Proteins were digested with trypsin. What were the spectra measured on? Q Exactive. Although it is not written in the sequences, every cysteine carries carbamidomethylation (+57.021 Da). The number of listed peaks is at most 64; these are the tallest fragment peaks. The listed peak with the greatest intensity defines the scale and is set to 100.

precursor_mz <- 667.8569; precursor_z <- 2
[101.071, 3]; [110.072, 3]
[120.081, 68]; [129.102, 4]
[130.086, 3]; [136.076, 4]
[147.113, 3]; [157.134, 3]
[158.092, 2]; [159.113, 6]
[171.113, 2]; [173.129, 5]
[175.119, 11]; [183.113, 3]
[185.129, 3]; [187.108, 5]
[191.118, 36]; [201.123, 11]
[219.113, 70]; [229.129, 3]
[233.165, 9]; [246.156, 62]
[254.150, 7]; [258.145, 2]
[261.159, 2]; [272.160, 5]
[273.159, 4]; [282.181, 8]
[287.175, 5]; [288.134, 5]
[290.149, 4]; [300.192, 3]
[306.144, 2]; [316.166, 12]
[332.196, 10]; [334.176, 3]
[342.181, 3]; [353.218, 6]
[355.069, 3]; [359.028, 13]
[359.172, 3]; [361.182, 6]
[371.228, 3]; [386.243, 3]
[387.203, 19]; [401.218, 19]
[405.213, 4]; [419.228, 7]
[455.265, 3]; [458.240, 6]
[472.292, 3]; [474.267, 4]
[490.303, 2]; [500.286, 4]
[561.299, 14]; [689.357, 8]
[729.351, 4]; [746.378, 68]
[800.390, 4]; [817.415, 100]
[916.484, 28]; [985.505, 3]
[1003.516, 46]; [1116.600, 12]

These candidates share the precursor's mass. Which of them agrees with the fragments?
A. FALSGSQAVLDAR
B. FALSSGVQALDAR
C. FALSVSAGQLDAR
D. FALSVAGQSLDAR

Best fit: D

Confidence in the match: almost certain
Assignments: 817.415 is y8; 219.113 is b2; 120.081 is immonium F; 746.378 is y7; 246.156 is y2; 1003.516 is y10; 191.118 is a2; 916.484 is y9; 401.218 is b4-H2O; 561.299 is y5; 1116.600 is y11; 175.119 is y1; 201.123 is internal-LS; 332.196 is b3; 282.181 is internal-LSV-H2O; 689.357 is y6; 254.150 is internal-ALS-H2O; 419.228 is b4; 361.182 is y3; 159.113 is internal-SV-CO; 187.108 is internal-SV; 272.160 is internal-ALS; 173.129 is internal-LS-CO; 729.351 is y7-NH3; 500.286 is b5-H2O; 474.267 is y4; 800.390 is y8-NH3; 300.192 is internal-LSV; 157.134 is internal-AL-CO; 183.113 is internal-LS-H2O; 185.129 is internal-AL; 371.228 is internal-ALSV; 101.071 is immonium Q; 229.129 is y2-NH3; 985.505 is y10-H2O; 158.092 is y1-NH3; 258.145 is internal-SVA; 171.113 is internal-VA